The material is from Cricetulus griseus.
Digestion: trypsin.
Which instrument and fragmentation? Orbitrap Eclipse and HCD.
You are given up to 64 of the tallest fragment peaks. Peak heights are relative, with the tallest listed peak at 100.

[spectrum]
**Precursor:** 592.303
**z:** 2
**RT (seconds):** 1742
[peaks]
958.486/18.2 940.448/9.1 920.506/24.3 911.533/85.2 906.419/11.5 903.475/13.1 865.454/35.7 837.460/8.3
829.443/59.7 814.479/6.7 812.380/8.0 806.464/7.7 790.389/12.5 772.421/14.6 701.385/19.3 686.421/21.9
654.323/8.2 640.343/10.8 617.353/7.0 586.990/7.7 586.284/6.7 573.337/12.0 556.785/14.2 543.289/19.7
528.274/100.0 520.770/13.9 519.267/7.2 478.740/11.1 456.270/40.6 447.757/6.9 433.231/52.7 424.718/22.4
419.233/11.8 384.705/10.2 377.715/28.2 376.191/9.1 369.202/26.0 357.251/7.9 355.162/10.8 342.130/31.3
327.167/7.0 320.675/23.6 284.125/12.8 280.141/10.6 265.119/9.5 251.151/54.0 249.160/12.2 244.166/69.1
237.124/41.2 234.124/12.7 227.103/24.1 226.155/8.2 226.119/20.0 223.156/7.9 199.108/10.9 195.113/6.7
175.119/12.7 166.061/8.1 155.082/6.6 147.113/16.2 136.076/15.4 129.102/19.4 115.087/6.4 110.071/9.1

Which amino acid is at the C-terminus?
Lysine [K].

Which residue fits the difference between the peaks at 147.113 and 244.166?
That is a gap of 97.053, so it matches proline (P) (residue mass 97.053).

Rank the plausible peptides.
AGPEGASQEIPK 0.99

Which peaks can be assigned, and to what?
528.274 = y10^2 | 244.166 = y2 | 829.443 = y8 | 226.119 = b3 | 129.102 = y1-H2O | 701.385 = y6 | 958.486 = y9 | 147.113 = y1 | 772.421 = y7 | 556.785 = y11^2 | 284.125 = internal GPE | 355.162 = b4 | 226.155 = y2-H2O | 357.251 = y3 | 519.267 = y10-H2O^2 | 327.167 = a4
Probable second peptide in the scan: RKEEPPQPQLANGALK, 3+, precursor 592.67. Ions: 543.289 = b4 | 573.337 = y6 | 640.343 = b5 | 686.421 = y7 | 814.479 = y8 | 865.454 = b7 | 911.533 = y9